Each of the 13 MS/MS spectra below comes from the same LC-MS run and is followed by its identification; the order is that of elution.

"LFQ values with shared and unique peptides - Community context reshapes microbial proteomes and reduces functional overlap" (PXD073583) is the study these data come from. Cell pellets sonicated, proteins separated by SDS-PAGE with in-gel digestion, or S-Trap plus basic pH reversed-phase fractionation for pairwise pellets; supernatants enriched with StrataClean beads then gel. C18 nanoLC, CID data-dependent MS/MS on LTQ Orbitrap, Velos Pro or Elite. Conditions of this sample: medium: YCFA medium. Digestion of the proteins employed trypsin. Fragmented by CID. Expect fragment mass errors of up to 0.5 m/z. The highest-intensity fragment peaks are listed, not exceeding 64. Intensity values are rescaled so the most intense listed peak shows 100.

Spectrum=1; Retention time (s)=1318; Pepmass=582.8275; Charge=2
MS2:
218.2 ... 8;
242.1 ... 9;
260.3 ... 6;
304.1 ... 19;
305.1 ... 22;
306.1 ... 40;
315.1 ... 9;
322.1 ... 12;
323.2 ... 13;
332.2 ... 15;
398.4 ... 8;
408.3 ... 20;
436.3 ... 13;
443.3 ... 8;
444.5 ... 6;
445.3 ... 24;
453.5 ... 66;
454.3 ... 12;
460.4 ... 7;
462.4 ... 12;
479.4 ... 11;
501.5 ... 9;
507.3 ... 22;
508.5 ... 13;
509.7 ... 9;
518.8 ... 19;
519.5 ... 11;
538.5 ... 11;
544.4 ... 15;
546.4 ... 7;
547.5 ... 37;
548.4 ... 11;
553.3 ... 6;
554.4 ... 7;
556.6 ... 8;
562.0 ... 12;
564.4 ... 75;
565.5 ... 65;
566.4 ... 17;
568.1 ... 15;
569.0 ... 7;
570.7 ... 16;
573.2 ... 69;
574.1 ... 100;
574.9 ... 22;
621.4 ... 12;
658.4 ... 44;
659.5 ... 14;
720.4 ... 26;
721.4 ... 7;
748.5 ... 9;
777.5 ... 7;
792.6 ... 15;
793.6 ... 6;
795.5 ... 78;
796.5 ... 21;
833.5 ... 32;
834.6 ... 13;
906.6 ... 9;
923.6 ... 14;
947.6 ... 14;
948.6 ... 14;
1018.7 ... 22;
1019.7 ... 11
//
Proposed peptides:
1. AGIQHNVLNAK (confidence 0.99)
Formula: C50H85N17O15
Protein's organism: Butyrivibrio fibrisolvens
Order not fixed by the main ion series: G2-I3
Identified fragments: 574.1 (prec-H2O++); 795.5 (y7); 658.4 (y6); 547.5 (y10++); 833.5 (b8); 720.4 (b7); 445.3 (y4); 507.3 (b5); 1018.7 (b10); 796.5 (y7 iso1); 544.4 (y5); 332.2 (y3); 947.6 (b9); 659.5 (y6 iso1); 923.6 (y8); 834.6 (b8 iso1); 462.4 (y8++); 621.4 (b6); 479.4 (a5); 906.6 (y8-NH3); 242.1 (b3); 398.4 (y7++); 218.2 (y2); 777.5 (y7-H2O); 721.4 (b7 iso1)

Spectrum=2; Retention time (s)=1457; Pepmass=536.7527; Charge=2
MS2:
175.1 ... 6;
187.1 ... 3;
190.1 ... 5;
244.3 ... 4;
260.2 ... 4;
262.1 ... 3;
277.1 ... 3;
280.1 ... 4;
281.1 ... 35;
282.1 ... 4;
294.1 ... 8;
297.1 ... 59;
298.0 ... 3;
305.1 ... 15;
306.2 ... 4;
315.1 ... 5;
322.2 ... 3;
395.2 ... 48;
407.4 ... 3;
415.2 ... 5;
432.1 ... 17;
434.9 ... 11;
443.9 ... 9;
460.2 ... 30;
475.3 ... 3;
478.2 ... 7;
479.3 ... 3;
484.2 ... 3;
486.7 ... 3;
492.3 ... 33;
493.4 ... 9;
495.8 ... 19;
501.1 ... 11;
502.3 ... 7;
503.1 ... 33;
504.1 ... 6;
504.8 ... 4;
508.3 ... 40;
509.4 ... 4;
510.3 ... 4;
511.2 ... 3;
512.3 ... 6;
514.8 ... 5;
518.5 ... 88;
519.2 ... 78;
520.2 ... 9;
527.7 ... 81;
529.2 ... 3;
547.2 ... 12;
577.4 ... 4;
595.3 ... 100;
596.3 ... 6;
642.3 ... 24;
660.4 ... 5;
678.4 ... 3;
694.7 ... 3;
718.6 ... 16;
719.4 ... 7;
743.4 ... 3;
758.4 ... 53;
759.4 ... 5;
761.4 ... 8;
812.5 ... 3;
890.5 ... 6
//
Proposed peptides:
1. EGQYSITM(+15.99)K (confidence 0.99)
Formula: C45H73N11O17S
Protein's organism: Butyrivibrio fibrisolvens
Order not fixed by the main ion series: E1-G2, M8-K9
Identified fragments: 595.3 (y5); 527.7 (prec-H2O++); 297.1 (b3-H2O); 758.4 (y6); 395.2 (y3); 508.3 (y4); 460.2 (b4-H2O); 547.2 (b5-H2O); 434.9 (y7-H2O++); 443.9 (y7++); 761.4 (b7-H2O); 294.1 (y2); 478.2 (b4); 596.3 (y5 iso1); 660.4 (b6-H2O); 759.4 (y6 iso1); 315.1 (b3); 577.4 (y5-H2O); 509.4 (y4 iso1); 678.4 (b6); 277.1 (y2-NH3); 479.3 (b4 iso1); 187.1 (b2)

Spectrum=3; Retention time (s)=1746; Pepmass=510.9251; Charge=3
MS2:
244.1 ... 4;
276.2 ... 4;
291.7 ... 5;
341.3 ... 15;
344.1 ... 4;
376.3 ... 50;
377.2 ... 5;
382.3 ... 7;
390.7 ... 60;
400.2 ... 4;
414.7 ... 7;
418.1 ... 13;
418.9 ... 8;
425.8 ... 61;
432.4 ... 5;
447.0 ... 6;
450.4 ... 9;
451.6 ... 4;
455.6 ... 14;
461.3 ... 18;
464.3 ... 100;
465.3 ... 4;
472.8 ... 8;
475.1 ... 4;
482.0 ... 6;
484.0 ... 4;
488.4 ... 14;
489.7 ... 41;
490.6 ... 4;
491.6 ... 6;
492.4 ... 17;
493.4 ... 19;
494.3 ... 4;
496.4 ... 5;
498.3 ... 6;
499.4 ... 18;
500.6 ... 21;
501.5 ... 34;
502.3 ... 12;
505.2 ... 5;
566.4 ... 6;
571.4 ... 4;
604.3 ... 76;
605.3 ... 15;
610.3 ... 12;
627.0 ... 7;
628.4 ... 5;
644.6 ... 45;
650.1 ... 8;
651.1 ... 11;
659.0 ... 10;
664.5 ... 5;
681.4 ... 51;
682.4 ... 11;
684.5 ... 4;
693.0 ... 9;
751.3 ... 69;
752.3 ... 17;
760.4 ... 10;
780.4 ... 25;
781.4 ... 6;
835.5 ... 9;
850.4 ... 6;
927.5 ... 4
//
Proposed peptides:
1. DQRPIAVM(+15.99)VDNEK (confidence 0.99)
Formula: C63H107N19O23S
Protein's organism: Butyrivibrio fibrisolvens
Order not fixed by the main ion series: P4-I5
Identified fragments: 464.3 (b8++); 604.3 (y5); 751.3 (y6); 425.8 (y7++); 390.7 (b7++); 681.4 (b6); 376.3 (y6++); 644.6 (y11++); 780.4 (b7); 461.3 (y8++); 752.3 (y6 iso1); 341.3 (b6++); 605.3 (y5 iso1); 610.3 (b5); 682.4 (b6 iso1); 693.0 (b12++); 472.8 (y12+++); 566.4 (y10++); 781.4 (b7 iso1); 850.4 (y7); 505.2 (y4); 628.4 (b11++); 244.1 (b2); 400.2 (b3); 927.5 (b8); 276.2 (y2); 571.4 (b10++)

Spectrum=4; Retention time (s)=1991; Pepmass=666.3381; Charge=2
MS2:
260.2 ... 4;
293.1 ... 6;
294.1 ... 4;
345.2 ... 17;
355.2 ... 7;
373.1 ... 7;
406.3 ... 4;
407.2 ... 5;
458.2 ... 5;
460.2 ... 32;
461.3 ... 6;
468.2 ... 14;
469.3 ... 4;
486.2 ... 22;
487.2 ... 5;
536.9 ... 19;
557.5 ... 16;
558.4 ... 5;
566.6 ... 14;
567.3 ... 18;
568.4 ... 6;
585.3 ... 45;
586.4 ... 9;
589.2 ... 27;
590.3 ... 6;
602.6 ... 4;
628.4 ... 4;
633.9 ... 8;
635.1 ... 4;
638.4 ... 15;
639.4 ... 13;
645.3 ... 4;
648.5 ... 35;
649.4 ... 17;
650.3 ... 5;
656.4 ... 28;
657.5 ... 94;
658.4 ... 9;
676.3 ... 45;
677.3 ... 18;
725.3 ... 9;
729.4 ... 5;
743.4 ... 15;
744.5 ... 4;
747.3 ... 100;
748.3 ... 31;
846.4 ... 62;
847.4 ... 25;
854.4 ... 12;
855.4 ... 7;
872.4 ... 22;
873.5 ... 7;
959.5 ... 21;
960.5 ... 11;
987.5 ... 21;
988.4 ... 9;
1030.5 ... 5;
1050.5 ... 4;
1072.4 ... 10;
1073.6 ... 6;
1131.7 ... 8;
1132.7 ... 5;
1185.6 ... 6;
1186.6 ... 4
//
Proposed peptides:
1. AETALVASEDPTK (confidence 0.99)
Formula: C56H94N14O23
Protein's organism: Butyrivibrio fibrisolvens
Order not fixed by the main ion series: A1-E2, P11-T12
Identified fragments: 747.3 (y7); 657.5 (prec-H2O++); 846.4 (y8); 676.3 (y6); 585.3 (b6); 460.2 (y4); 748.3 (y7 iso1); 656.4 (b7); 589.2 (y5); 847.4 (y8 iso1); 486.2 (b5); 872.4 (b9); 959.5 (y9); 987.5 (b10); 567.3 (b6-H2O); 677.3 (y6 iso1); 345.2 (y3); 743.4 (b8); 638.4 (b7-H2O); 566.6 (y11++); 468.2 (b5-H2O); 854.4 (b9-H2O); 960.5 (y9 iso1); 725.3 (b8-H2O); 586.4 (b6 iso1); 988.4 (b10 iso1); 1131.7 (y11); 873.5 (b9 iso1); 355.2 (b4-H2O); 373.1 (b4); 568.4 (b6-H2O iso1); 461.3 (y4 iso1); 590.3 (y5 iso1); 1185.6 (b12); 729.4 (y7-H2O); 458.2 (a5); 487.2 (b5 iso1); 1030.5 (y10); 1132.7 (y11 iso1); 744.5 (b8 iso1); 628.4 (a7); 1186.6 (b12 iso1); 469.3 (b5-H2O iso1)

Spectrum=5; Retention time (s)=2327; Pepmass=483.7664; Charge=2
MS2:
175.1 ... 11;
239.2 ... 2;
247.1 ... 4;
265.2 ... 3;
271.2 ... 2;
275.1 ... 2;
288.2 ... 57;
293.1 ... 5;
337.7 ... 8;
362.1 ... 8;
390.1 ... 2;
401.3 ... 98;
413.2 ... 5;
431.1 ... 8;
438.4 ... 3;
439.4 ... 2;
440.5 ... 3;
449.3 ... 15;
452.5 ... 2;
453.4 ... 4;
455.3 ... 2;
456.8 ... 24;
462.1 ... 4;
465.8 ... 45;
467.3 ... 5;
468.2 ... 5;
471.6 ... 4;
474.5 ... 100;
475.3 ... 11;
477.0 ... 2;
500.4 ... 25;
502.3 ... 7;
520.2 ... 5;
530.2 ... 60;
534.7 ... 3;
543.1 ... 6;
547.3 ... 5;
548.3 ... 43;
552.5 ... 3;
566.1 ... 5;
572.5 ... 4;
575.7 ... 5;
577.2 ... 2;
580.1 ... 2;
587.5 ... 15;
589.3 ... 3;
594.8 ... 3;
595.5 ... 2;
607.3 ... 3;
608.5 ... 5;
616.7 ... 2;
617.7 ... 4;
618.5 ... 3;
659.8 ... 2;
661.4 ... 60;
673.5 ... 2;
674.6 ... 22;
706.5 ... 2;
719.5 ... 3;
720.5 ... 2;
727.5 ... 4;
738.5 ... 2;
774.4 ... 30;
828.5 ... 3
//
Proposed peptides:
1. EYSSVILR (confidence 0.99)
Formula: C43H71N11O14
Protein's organism: Butyrivibrio fibrisolvens
Order not fixed by the main ion series: E1-Y2
Identified fragments: 474.5 (prec-H2O++); 401.3 (y3); 661.4 (b6-H2O); 288.2 (y2); 548.3 (b5-H2O); 774.4 (b7-H2O); 500.4 (y4); 674.6 (y6); 449.3 (b4-H2O); 587.5 (y5); 175.1 (y1); 362.1 (b3-H2O); 337.7 (y6++); 467.3 (b4); 293.1 (b2); 265.2 (a2); 275.1 (b2-H2O)

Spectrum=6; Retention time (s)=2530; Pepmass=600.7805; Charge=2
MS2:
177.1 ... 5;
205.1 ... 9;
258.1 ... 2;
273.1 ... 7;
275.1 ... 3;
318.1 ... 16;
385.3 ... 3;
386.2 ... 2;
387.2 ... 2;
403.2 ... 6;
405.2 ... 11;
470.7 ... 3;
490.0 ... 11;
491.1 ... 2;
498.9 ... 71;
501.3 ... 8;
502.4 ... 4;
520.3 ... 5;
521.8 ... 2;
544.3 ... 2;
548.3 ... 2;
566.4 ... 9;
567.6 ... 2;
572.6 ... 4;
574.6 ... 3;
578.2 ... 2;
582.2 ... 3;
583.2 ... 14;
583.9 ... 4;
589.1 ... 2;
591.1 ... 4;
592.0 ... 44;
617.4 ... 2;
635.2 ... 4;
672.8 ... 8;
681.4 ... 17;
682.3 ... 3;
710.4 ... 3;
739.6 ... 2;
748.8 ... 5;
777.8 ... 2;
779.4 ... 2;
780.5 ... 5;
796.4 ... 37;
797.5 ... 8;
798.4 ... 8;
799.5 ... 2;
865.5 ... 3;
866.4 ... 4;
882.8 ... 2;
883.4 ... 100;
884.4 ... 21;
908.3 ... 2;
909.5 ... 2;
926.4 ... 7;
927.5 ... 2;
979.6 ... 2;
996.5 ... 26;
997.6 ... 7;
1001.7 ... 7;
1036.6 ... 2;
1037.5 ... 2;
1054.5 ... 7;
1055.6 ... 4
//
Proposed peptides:
1. GFLSDDYQQK (confidence 0.99)
Formula: C53H77N13O19
Protein's organism: Butyrivibrio fibrisolvens
Order not fixed by the main ion series: G1-F2
Identified fragments: 883.4 (y7); 498.9 (y8++); 592.0 (prec-H2O++); 796.4 (y6); 996.5 (y8); 884.4 (y7 iso1); 681.4 (y5); 318.1 (b3); 490.0 (y8-H2O++); 405.2 (b4); 205.1 (b2); 566.4 (y4); 798.4 (b7); 797.5 (y6 iso1); 1054.5 (b9); 926.4 (b8); 997.6 (y8 iso1); 403.2 (y3); 520.3 (b5); 1055.6 (b9 iso1); 866.4 (y7-NH3); 635.2 (b6); 865.5 (y7-H2O); 682.3 (y5 iso1); 385.3 (y3-H2O); 275.1 (y2); 387.2 (b4-H2O); 779.4 (y6-NH3); 1037.5 (b9-NH3); 258.1 (y2-NH3); 979.6 (y8-NH3); 799.5 (b7 iso1); 927.5 (b8 iso1); 567.6 (y4 iso1)

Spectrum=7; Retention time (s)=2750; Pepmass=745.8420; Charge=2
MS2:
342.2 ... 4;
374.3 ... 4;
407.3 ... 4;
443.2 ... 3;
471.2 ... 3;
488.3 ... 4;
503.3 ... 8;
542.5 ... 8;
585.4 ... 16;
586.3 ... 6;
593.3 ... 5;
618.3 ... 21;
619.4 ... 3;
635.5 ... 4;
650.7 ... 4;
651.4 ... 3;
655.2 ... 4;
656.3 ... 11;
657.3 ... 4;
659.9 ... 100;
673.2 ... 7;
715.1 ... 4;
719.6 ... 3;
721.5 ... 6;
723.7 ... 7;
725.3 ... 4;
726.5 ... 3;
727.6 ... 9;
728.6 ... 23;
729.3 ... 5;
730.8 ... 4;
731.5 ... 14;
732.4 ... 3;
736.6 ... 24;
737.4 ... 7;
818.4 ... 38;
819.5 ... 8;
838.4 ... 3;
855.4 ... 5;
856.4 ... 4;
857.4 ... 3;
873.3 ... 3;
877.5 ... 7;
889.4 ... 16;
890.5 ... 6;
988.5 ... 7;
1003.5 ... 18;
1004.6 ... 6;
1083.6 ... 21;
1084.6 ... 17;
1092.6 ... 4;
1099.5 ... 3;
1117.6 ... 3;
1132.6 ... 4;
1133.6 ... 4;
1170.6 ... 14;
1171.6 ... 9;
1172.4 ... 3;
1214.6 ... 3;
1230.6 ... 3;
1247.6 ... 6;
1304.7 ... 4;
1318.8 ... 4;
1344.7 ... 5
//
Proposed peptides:
1. WGDENASIDEINK (confidence 0.99)
Formula: C63H95N17O25
Protein's organism: Butyrivibrio fibrisolvens
Order not fixed by the main ion series: I11-N12
Identified fragments: 818.4 (y7); 736.6 (prec-H2O++); 618.3 (y5); 1003.5 (y9); 889.4 (y8); 731.5 (y6); 656.3 (b6-NH3); 503.3 (y4); 819.5 (y7 iso1); 673.2 (b6); 988.5 (b9); 1004.6 (y9 iso1); 890.5 (y8 iso1); 1247.6 (y11); 855.4 (b8-H2O); 1344.7 (b12); 1132.6 (y10); 1304.7 (y12); 488.3 (b4); 657.3 (b6-NH3 iso1); 655.2 (b6-H2O); 374.3 (y3); 1133.6 (y10 iso1); 873.3 (b8); 732.4 (y6 iso1); 1099.5 (b10-H2O); 1117.6 (b10); 619.4 (y5 iso1)

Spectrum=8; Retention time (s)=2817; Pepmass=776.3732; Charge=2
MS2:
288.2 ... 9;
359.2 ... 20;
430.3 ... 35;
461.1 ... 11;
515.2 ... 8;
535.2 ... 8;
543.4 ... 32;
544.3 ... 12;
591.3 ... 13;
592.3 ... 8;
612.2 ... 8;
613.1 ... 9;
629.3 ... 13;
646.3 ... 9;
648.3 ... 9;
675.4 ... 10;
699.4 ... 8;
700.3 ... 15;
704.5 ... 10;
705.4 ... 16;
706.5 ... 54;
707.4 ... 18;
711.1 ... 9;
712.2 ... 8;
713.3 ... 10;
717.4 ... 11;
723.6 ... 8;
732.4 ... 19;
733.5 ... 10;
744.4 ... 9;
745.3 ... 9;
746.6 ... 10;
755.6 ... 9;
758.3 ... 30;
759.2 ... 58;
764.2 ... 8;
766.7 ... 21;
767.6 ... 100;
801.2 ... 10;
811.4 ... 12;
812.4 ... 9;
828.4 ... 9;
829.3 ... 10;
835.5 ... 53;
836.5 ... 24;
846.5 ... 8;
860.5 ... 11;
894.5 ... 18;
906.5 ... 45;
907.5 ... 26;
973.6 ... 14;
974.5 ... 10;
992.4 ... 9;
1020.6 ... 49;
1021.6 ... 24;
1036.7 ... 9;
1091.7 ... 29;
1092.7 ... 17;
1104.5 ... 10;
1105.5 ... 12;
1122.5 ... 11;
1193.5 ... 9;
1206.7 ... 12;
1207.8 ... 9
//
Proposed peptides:
1. SGSNDANAEYLAAIR (confidence 0.99)
Formula: C64H102N20O25
Protein's organism: Butyrivibrio fibrisolvens
Order not fixed by the main ion series: S1-G2, S3-N4, I14-R15
Identified fragments: 767.6 (prec-H2O++); 706.5 (y6); 835.5 (y7); 1020.6 (y9); 906.5 (y8); 430.3 (y4); 543.4 (y5); 1091.7 (y10); 907.5 (y8 iso1); 1021.6 (y9 iso1); 836.5 (y7 iso1); 359.2 (y3); 707.4 (y6 iso1); 1092.7 (y10 iso1); 700.3 (b8-NH3); 629.3 (b7-NH3); 1206.7 (y11); 1105.5 (b11-NH3); 544.3 (y5 iso1); 461.1 (b5); 1122.5 (b11); 717.4 (b8); 1104.5 (b11-H2O); 704.5 (y13++); 829.3 (b9-NH3); 1193.5 (b12); 646.3 (b7); 828.4 (b9-H2O); 1207.8 (y11 iso1); 992.4 (b10-NH3); 288.2 (y2); 699.4 (b8-H2O); 515.2 (b6-NH3)

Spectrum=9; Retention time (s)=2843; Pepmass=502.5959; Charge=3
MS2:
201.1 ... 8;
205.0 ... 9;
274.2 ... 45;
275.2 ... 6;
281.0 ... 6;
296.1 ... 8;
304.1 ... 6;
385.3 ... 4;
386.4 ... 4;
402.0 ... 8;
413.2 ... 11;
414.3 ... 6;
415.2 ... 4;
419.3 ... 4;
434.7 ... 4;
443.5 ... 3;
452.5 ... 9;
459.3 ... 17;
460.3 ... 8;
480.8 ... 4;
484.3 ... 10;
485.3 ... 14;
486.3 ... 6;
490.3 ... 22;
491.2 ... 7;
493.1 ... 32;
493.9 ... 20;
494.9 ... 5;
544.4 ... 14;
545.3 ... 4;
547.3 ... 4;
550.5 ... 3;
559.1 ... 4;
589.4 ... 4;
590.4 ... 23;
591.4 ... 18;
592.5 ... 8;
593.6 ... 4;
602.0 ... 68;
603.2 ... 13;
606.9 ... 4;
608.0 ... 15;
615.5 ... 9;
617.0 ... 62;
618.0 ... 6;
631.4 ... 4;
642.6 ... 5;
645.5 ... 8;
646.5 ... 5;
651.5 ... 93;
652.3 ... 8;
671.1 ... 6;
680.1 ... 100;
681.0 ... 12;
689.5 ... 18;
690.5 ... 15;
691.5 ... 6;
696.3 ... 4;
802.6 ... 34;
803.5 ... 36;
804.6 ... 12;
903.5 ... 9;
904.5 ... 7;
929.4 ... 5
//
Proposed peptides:
1. FGVDKPQMLTDVR (confidence 0.99)
Formula: C66H108N18O20S
Protein's organism: Butyrivibrio fibrisolvens
Order not fixed by the main ion series: P6-M8, T10-D11, V12-R13
Identified fragments: 680.1 (y12++); 651.5 (y11++); 602.0 (y10++); 617.0 (b11++); 274.2 (y2); 490.3 (y4); 608.0 (b11-H2O++); 544.4 (y9++); 205.0 (b2); 452.5 (b8++); 903.5 (b8); 491.2 (y4 iso1); 304.1 (b3); 547.3 (b5); 419.3 (b4)

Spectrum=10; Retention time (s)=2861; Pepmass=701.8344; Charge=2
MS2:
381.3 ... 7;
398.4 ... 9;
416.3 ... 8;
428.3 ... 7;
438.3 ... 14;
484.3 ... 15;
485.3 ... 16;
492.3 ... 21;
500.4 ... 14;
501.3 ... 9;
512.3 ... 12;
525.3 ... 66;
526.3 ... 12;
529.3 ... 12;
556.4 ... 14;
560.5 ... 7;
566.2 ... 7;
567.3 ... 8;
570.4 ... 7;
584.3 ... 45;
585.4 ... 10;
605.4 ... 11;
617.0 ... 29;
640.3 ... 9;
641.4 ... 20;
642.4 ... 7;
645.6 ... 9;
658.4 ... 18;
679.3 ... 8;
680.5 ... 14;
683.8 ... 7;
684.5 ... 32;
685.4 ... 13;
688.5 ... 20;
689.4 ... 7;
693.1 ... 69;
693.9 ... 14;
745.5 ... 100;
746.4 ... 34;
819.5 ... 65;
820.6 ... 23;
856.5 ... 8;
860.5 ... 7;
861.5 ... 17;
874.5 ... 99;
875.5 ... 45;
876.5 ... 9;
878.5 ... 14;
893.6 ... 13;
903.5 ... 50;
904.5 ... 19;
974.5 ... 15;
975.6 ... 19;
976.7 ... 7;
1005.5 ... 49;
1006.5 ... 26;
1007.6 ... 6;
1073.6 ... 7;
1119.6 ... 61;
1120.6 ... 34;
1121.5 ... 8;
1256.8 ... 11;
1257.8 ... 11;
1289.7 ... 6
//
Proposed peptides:
1. LGINMEGYSYQK (confidence 0.99)
Formula: C62H95N15O20S
Protein's organism: Butyrivibrio fibrisolvens
Order not fixed by the main ion series: Y10-K12
Identified fragments: 745.5 (y6); 874.5 (y7); 693.1 (prec-H2O++); 525.3 (y4); 1119.6 (y9); 1005.5 (y8); 875.5 (y7 iso1); 746.4 (y6 iso1); 1120.6 (y9 iso1); 617.0 (y10++); 1006.5 (y8 iso1); 688.5 (y5); 641.4 (b6-NH3); 658.4 (b6); 861.5 (b8-NH3); 878.5 (b8); 438.3 (y3); 529.3 (b5); 512.3 (b5-NH3); 526.3 (y4 iso1); 645.6 (y11++); 398.4 (b4); 856.5 (y7-H2O); 381.3 (b4-NH3); 689.4 (y5 iso1); 560.5 (y9++); 860.5 (b8-H2O); 642.4 (b6-NH3 iso1); 1289.7 (y11)

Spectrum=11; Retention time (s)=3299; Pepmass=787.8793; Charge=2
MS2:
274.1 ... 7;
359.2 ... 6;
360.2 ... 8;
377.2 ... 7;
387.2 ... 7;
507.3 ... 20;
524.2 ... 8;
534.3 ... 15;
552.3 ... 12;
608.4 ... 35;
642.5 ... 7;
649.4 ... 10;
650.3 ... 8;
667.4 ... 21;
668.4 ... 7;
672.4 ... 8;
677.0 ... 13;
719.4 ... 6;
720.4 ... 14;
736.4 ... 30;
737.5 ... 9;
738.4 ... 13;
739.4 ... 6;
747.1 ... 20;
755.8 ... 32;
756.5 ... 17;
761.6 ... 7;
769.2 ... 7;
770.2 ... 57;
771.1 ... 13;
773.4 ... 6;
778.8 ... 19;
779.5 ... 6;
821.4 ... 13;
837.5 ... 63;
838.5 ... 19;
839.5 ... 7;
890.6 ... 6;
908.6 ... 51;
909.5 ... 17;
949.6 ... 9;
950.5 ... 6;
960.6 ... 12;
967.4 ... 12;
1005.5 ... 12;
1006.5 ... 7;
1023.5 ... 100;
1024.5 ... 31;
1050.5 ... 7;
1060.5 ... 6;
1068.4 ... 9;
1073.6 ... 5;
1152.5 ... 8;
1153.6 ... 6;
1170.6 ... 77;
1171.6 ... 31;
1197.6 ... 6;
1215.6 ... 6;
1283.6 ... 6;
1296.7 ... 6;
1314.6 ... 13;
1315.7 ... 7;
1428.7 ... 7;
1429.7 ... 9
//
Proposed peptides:
1. FGSLFDATQTM(+15.99)VNK (confidence 0.99)
Formula: C69H107N17O23S
Order not fixed by the main ion series: F1-S3
Identified fragments: 1023.5 (y9); 1170.6 (y10); 837.5 (y7); 908.6 (y8); 608.4 (y5); 1171.6 (y10 iso1); 1024.5 (y9 iso1); 736.4 (y6); 667.4 (b6); 507.3 (y4); 838.5 (y7 iso1); 778.8 (prec-H2O++); 909.5 (y8 iso1); 534.3 (b5-H2O); 720.4 (b7-H2O); 738.4 (b7); 677.0 (y12-H2O++); 1314.6 (b12); 821.4 (b8-H2O); 1005.5 (y9-H2O); 552.3 (b5); 967.4 (b9); 649.4 (b6-H2O); 737.5 (y6 iso1); 949.6 (b9-H2O); 1152.5 (y10-H2O); 360.2 (y3); 1050.5 (b10-H2O); 377.2 (a4); 668.4 (b6 iso1); 274.1 (b3-H2O); 387.2 (b4-H2O); 642.5 (y11++); 1428.7 (b13); 839.5 (b8); 1315.7 (b12 iso1); 890.6 (y8-H2O); 1296.7 (b12-H2O); 1197.6 (b11-H2O); 1215.6 (b11); 739.4 (b7 iso1); 1283.6 (y11); 719.4 (y6-NH3)

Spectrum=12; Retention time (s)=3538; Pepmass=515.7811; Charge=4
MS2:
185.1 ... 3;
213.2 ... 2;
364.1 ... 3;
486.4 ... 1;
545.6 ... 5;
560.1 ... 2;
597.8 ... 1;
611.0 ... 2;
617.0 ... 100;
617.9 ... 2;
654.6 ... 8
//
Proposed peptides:
1. VIGLDKESEPDIYNAIKR (confidence 0.90)
Formula: C91H150N24O30
Order not fixed by the main ion series: G3-E9, P10-R18
Identified fragments: 617.0 (y16+++); 654.6 (y17+++); 545.6 (y9++); 364.1 (y9+++); 185.1 (a2); 213.2 (b2)

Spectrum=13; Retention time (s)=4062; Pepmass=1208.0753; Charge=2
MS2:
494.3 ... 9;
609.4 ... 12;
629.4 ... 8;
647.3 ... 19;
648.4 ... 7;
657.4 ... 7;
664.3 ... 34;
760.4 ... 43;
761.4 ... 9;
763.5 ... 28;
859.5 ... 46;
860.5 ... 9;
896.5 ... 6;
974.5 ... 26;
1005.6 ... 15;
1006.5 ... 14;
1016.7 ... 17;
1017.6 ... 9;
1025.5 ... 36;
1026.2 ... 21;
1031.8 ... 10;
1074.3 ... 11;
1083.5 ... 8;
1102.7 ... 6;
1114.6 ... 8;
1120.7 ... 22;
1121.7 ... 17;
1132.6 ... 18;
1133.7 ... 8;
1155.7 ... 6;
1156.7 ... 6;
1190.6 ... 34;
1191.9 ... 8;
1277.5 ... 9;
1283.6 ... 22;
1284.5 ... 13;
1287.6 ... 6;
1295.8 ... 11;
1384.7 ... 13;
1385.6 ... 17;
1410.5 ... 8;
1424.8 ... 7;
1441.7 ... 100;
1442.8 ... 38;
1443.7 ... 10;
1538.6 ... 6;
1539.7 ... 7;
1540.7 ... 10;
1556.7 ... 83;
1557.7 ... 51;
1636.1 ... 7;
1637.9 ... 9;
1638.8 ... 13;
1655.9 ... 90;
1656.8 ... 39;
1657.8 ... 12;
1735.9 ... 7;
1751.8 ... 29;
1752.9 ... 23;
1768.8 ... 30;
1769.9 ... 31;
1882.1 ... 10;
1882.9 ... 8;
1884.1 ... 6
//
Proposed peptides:
1. YSDPALLVDGTYDNQVGNFAAGK (confidence 0.99)
Formula: C107H159N27O37
Protein's organism: Butyrivibrio fibrisolvens
Order not fixed by the main ion series: Y1-S2, P4-A5, N14-Q15, G17-K23
Identified fragments: 1441.7 (y14); 1655.9 (y16); 1556.7 (y15); 1557.7 (y15 iso1); 859.5 (b8); 760.4 (b7); 1656.8 (y16 iso1); 1442.8 (y14 iso1); 1025.5 (y20++); 664.3 (y7); 1769.9 (y17 iso1); 1768.8 (y17); 1751.8 (b16); 763.5 (y8); 974.5 (b9); 1752.9 (b16 iso1); 1120.7 (y11); 1283.6 (y12); 647.3 (b6); 1132.6 (b11); 1016.7 (y20-H2O++); 1121.7 (y11 iso1); 1005.6 (y10); 1638.8 (y16-NH3); 1284.5 (y12 iso1); 1384.7 (y13); 1295.8 (b12); 1074.3 (y21-H2O++); 1882.1 (y18); 860.5 (b8 iso1); 1637.9 (y16-H2O); 761.4 (b7 iso1); 629.4 (b6-H2O); 1114.6 (b11-H2O); 1133.7 (b11 iso1); 1083.5 (y21++); 1882.9 (y18 iso1); 648.4 (b6 iso1); 1539.7 (y15-NH3); 1424.8 (y14-NH3); 1538.6 (y15-H2O); 1102.7 (y11-H2O)